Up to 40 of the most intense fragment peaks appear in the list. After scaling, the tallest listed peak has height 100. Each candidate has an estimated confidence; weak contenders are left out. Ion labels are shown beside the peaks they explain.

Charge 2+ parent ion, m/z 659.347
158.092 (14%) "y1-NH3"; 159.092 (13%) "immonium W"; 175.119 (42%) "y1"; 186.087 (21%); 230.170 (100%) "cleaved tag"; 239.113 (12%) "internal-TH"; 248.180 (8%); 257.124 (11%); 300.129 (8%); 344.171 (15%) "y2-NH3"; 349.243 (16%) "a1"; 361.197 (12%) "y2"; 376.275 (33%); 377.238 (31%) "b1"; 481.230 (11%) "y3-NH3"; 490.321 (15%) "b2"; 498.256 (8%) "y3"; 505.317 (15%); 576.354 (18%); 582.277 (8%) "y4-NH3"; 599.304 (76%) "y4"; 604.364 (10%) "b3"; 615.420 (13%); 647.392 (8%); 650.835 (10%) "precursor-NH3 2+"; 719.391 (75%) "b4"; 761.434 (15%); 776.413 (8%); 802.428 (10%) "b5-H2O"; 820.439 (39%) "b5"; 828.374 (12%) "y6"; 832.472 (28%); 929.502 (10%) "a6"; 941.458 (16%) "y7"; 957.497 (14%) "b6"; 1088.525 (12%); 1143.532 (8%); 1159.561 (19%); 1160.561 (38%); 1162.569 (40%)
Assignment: (+229.16)-FINDTHWR (0.99)
Theoretical neutral mass: 1316.6829 Da | Share of listed intensity explained: 65% | Source protein: Distal membrane arm assembly component 2 (Dmac2, Q9VPC1)

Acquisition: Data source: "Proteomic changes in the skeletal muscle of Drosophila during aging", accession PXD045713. Sample source (organism): Drosophila melanogaster. The sample: run type: fraction series; strain: w1118; material: thorax (skeletal muscle), male; mixed conditions: age 1 week and 8 weeks; fraction: 1. Proteins were digested with trypsin. Fragment spectra were generated by HCD and measured on Orbitrap Fusion.